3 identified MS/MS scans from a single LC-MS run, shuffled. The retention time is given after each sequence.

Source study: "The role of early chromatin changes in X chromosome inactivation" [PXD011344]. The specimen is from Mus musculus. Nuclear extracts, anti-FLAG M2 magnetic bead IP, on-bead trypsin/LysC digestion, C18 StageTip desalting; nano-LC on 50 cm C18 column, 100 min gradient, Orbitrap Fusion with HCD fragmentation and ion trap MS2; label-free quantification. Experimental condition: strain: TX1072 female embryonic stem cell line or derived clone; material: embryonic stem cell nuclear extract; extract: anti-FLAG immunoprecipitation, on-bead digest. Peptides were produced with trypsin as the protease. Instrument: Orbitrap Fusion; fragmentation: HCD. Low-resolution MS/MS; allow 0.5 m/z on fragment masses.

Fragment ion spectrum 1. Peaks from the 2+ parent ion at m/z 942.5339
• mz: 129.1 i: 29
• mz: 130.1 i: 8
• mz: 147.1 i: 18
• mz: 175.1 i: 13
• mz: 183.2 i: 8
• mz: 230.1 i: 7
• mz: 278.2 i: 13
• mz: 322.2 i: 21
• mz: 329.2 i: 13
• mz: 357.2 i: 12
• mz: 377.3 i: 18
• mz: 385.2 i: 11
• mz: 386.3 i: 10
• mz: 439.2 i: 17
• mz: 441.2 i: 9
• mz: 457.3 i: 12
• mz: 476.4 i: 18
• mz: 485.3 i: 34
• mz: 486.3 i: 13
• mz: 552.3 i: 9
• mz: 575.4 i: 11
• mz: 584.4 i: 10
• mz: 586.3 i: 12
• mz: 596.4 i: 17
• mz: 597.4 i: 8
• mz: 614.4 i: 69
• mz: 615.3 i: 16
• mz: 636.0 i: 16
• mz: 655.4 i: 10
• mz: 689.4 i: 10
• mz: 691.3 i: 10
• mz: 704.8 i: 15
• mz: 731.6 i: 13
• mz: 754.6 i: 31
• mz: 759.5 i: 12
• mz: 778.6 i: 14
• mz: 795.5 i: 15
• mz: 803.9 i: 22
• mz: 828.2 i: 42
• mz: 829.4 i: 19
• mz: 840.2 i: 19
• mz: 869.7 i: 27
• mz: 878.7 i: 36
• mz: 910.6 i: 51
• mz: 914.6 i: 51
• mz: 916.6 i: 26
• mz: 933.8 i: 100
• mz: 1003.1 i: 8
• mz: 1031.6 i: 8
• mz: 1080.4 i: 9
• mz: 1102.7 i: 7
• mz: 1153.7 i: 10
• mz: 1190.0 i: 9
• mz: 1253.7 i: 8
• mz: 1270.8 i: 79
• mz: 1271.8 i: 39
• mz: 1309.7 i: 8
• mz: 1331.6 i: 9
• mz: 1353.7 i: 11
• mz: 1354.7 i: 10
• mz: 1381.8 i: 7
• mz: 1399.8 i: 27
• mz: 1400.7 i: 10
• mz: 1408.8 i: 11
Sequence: KTVGVEPAADGKGVVVVMK [almost certain, 99%]
Annotation: 933.8 parent-H2O 2+, 1270.8 y13, 614.4 b6, 828.2 y17 2+, 1271.8 y13 isotope, 878.7 y18 2+, 485.3 b5, 754.6 b16 2+, 129.1 y1-H2O, 869.7 b18 2+ or y18-H2O 2+, 1399.8 y14, 916.6 y9, 377.3 y3, 476.4 y4, 147.1 y1, 596.4 b6-H2O, 636.0 y13 2+, 615.3 b6 isotope, 778.6 y16 2+, 278.2 y2, 329.2 b3, 731.6 y7, 486.3 b5 isotope, 457.3 a5, 586.3 a6, 1408.8 b15, 575.4 y5, 1400.7 y14 isotope, 386.3 b4, 655.4 b14 2+, 1153.7 b12, 1253.7 y13-NH3, 1031.6 y10, 1309.7 b14, 1381.8 y14-H2O, 1102.7 y11, 230.1 b2
Retention time: 31.6 min

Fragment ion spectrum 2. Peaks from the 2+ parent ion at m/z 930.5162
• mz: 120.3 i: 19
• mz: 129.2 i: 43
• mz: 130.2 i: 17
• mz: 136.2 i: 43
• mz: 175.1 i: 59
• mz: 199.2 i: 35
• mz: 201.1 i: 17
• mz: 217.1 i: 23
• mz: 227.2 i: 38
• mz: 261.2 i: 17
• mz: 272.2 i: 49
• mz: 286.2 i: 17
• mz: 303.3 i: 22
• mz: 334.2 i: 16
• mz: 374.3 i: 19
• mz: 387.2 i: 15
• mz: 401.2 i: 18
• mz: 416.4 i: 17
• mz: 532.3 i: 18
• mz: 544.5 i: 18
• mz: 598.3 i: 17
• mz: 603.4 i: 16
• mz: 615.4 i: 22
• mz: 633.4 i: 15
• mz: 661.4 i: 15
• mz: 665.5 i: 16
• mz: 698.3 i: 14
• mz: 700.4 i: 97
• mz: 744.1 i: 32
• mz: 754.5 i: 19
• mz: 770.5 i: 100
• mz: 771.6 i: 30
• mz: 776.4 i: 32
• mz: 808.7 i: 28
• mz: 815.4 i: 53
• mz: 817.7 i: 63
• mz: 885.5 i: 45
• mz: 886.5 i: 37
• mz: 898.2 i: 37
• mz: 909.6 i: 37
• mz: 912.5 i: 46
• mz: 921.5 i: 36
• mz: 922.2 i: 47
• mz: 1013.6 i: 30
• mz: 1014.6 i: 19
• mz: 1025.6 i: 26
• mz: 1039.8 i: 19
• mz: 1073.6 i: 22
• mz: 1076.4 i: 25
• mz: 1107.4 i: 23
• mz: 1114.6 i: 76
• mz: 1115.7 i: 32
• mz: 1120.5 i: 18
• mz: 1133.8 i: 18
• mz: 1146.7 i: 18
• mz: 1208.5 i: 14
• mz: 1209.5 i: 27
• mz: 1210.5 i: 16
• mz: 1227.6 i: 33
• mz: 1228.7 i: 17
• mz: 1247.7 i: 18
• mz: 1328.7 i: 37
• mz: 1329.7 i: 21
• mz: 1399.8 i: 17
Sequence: LLFSATLTQDPEKLQR [almost certain, 99%]
Annotation: 770.5 y6, 700.4 y12 2+, 1114.6 y9, 817.7 y14 2+, 175.1 y1, 885.5 y7, 227.2 b2, 1328.7 y11, 921.5 parent-H2O 2+, 199.2 a2, 1227.6 y10, 744.1 y13 2+, 1115.7 y9 isotope, 1013.6 y8, 771.6 y6 isotope, 1073.6 b10-NH3, 303.3 y2, 615.4 b6-H2O, 1329.7 y11 isotope, 1014.6 y8 isotope, 374.3 b3, 532.3 b5, 544.5 y4, 1228.7 y10 isotope, 286.2 y2-NH3, 416.4 y3, 1399.8 y12, 633.4 b6
Retention time: 56.1 min

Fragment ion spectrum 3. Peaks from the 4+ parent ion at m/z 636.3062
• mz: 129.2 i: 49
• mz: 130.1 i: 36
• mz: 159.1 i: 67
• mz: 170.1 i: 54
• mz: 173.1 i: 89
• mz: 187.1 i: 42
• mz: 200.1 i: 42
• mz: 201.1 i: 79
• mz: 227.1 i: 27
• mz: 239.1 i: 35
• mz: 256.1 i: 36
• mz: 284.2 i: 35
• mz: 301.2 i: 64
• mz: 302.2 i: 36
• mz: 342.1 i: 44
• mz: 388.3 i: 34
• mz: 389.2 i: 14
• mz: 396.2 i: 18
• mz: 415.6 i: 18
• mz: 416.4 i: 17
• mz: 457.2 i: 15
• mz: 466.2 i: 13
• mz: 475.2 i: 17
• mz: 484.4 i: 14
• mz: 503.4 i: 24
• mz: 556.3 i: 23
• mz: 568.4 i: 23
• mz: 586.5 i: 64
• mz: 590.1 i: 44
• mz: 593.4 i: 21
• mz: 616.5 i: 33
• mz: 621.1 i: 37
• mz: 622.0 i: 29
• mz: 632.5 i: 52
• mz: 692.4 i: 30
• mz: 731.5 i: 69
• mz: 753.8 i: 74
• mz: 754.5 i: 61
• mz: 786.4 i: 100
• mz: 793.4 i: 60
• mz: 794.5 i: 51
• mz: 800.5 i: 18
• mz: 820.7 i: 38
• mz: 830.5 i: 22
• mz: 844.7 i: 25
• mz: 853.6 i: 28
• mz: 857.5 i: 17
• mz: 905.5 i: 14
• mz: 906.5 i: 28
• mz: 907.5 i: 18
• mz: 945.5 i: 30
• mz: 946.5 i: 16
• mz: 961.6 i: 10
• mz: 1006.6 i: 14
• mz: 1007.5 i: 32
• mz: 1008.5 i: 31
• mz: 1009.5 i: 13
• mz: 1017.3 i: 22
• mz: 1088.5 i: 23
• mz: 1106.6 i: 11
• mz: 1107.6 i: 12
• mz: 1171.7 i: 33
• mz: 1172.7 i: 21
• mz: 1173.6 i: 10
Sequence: WPPEDDVCKTEAPEDVDLDLKK [almost certain, 99%]
Annotation: 786.4 y21 3+, 753.8 y20 3+, 731.5 y6, 159.1 Imm-W, 586.5 b10 2+ or y10 2+, 129.2 y1-H2O, 256.1 a2, 284.2 b2, 388.3 y3, 616.5 y5, 1171.7 y10, 945.5 y8, 906.5 b16 2+, 503.4 y4, 830.5 y7, 1017.3 y18 2+, 1172.7 y10 isotope, 946.5 y8 isotope
Retention time: 54.6 min